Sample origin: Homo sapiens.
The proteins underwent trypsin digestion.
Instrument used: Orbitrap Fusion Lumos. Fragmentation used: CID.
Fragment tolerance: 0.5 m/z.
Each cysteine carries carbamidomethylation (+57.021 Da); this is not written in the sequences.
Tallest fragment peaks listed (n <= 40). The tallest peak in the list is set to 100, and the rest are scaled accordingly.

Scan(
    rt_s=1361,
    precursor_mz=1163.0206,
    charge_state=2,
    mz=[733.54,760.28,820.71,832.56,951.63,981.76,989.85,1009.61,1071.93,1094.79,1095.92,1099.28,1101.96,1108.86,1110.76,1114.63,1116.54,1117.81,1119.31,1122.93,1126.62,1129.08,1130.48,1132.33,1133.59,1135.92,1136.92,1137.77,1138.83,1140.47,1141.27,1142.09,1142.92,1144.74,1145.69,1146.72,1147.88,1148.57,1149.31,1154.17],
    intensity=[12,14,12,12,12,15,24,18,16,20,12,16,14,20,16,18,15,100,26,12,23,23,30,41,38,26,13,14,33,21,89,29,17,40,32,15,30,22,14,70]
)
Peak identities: 1154.17 precursor-H2O^2+, 832.56 y_7, 733.54 y_6
Assignment: VSCHTTCYRPACVISTCPR (confidence 75%)